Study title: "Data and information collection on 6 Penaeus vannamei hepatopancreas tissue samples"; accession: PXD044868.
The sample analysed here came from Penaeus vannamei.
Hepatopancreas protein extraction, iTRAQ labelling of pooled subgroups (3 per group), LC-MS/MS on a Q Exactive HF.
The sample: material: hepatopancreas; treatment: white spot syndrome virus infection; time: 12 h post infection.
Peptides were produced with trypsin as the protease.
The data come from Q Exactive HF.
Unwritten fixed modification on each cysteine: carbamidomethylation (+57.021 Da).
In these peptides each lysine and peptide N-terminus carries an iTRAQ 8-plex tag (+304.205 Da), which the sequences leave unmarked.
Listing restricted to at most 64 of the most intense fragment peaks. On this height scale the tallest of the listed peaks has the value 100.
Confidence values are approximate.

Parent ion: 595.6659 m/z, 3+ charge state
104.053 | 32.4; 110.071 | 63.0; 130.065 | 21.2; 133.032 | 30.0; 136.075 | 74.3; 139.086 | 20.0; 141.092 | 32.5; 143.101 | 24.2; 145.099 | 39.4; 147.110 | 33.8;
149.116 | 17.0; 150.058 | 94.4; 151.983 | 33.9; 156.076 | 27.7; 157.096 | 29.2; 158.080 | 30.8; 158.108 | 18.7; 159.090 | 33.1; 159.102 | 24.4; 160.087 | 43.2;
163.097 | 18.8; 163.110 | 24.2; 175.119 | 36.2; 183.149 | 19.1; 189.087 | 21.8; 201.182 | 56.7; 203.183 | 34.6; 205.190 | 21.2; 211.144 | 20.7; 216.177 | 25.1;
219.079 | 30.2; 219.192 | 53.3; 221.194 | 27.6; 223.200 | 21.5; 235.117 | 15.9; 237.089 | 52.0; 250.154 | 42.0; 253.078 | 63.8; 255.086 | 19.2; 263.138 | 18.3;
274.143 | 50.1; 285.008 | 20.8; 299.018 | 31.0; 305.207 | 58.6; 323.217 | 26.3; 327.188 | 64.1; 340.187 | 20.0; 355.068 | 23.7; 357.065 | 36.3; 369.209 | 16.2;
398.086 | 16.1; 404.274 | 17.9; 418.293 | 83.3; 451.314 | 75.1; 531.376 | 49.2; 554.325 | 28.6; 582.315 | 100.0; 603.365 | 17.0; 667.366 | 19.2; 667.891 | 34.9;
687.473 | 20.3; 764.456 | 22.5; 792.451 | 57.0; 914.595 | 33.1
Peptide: LIVGLNPHGEITSM (secure, 99%)
PTMs: only the fixed ones | Monoisotopic mass: 1783.9809 Da | Explained intensity: 22% | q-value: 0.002 | Order not fixed by the main ion series: V3-G4, L5-N6, P7-G9, I11-T12
Annotation:
M immonium 104.05
H immonium 110.07
y1 150.06
y2-H2O 219.08
y2 237.09
b1 418.29
b2 531.38
b9^2+ 603.37
b10^2+ 667.89
b4 687.47
b6 914.60